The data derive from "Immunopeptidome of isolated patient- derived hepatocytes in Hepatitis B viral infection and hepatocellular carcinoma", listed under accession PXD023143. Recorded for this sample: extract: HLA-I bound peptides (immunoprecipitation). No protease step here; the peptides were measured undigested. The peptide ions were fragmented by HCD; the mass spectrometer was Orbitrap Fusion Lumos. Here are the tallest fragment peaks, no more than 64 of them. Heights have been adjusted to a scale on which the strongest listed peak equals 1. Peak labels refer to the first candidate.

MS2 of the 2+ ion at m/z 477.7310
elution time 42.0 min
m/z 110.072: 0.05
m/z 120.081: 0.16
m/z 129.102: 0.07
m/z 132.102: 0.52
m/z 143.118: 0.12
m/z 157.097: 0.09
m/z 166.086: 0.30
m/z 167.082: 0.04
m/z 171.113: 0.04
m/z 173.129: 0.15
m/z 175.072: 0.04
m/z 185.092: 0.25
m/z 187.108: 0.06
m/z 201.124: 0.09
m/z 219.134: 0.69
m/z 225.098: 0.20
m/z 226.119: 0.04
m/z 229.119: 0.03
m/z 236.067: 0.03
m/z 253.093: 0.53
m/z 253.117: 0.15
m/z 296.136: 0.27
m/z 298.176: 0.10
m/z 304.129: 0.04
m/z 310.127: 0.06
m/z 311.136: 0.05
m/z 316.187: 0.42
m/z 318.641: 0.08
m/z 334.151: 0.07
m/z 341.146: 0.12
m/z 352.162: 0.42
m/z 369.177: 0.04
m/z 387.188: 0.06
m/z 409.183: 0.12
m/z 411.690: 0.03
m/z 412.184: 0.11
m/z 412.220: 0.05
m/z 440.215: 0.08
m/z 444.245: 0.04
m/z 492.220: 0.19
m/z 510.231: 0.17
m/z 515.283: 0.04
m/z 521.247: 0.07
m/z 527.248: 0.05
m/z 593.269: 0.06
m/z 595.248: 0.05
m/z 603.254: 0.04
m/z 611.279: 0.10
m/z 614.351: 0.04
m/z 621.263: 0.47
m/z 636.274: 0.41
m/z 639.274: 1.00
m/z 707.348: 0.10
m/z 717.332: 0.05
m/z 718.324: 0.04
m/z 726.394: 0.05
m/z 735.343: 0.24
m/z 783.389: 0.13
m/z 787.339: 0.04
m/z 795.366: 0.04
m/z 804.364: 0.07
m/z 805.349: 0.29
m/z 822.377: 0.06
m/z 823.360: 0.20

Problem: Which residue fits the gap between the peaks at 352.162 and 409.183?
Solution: Taking the difference yields 57.021, in agreement with glycine (G), residue mass 57.021.

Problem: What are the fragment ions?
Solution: y1 at 132.102, y2 at 219.134, y3 at 316.187, b2 at 253.093, b3 at 352.162, b4 at 409.183, b5 at 510.231, b6 at 639.274, b8 at 823.360, b8^2+ at 412.184, y2-H2O at 201.124, y3-H2O at 298.176, b3-H2O at 334.151, b5-H2O at 492.220, b6-H2O at 621.263, b6-H2O^2+ at 311.136, b8-H2O at 805.349, a2 at 225.098, a6 at 611.279, a8 at 795.366, VG-CO internal at 129.102, VG internal at 157.097, PS-H2O internal at 167.082, PS internal at 185.092, VGTE internal at 387.188, immonium H at 110.072

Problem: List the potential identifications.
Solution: DHVGTEPSI
Confidence: confident

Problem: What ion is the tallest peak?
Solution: Assignment for m/z 639.274: b6, i.e. the first 6 residues (DHVGTE), charge 1+.

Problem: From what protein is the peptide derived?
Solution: Dolichyl-diphosphooligosaccharide--protein glycosyltransferase subunit 2 (RPN2, P04844), residues 220 to 228.

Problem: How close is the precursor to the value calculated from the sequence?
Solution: Compared with the calculated m/z (477.7300), the error amounts to +2.1 ppm.

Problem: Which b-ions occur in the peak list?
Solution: b2, b3, b4, b5, b6 and b8.